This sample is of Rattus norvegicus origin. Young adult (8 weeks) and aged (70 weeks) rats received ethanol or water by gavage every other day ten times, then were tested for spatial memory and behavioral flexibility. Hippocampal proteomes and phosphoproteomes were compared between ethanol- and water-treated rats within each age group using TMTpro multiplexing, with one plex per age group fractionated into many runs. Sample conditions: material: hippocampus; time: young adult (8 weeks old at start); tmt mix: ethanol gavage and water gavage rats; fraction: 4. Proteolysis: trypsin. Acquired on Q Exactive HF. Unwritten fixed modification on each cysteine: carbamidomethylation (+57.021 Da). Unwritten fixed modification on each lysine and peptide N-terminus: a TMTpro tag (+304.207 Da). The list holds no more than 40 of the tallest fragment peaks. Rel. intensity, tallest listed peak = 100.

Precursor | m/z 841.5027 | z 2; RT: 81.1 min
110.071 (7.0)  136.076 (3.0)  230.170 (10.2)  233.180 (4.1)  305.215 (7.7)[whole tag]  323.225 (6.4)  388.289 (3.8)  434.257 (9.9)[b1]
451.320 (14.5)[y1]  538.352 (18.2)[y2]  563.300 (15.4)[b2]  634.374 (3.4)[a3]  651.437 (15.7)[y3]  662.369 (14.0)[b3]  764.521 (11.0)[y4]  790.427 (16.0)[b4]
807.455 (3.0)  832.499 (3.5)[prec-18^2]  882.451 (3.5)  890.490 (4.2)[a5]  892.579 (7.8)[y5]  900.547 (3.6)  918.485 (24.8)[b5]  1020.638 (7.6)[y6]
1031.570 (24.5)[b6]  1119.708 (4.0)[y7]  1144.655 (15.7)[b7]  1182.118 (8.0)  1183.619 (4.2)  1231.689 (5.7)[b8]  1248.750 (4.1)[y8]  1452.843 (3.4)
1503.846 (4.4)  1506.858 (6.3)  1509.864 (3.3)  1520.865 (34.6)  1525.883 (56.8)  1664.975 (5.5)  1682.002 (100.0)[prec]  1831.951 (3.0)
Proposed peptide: EEVQQLLSK [firm]
Explained intensity: 65% | Cleavages seen: 8 of 8 | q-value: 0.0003 | Observed mass: 1680.991 Da